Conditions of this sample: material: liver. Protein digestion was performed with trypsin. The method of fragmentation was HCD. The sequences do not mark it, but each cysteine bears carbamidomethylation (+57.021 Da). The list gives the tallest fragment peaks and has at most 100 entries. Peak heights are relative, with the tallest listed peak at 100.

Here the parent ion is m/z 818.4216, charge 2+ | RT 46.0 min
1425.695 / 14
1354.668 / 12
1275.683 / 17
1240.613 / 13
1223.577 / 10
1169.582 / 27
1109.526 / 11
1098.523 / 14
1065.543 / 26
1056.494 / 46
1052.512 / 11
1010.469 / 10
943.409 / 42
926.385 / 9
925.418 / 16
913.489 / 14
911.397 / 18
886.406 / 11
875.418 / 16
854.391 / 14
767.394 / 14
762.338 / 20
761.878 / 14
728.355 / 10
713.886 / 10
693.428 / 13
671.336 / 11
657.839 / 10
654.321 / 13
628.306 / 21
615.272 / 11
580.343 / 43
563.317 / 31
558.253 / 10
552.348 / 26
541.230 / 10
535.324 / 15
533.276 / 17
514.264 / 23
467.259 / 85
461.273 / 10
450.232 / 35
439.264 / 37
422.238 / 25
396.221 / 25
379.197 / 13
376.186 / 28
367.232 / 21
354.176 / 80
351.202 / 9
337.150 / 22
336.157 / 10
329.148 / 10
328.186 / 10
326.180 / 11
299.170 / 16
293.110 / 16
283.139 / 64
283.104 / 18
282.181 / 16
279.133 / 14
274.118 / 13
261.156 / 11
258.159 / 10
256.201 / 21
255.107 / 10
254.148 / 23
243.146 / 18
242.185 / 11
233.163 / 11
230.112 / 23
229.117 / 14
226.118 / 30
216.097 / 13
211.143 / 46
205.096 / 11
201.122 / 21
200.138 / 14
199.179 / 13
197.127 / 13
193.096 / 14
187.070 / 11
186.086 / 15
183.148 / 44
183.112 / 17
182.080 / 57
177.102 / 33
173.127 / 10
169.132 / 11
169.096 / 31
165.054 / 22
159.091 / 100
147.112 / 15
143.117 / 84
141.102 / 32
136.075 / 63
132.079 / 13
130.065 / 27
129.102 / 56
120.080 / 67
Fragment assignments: y1 +Y (182.080), y2 +F (329.148), y4 +KG (514.264), y5 +N (628.306), y8 +GEE (943.409), y9 +L (1056.494), y10 +L (1169.582), y11 +A (1240.613), y12 +N (1354.668), y13 +A (1425.695), y14++ +P (761.878), b2 +LP (211.143), b3 +A (282.181), b4 +N (396.221), b5 +A (467.259), b6 +L (580.343), b7 +L (693.428), y8-NH3 (926.385), b4-NH3 (379.197), b5-NH3 (450.232), b6-NH3 (563.317), a2 (183.148), a5 (439.264), a6 (552.348), internal PAN (283.139), internal NAL (299.170), internal PANA (354.176), Imm-F (120.080), Imm-Y (136.075)
Leading candidate: LPANALLGEENKGFY, 0.99
Calculated monoisotopic mass: 1634.8304 Da | Matched intensity: 43% | Cleavages seen: 11 of 14 | Observed mass: 1634.829 Da | Peptide ends: one end was not made by the enzyme | Stretches of unproven order: G8-E10, K12-G13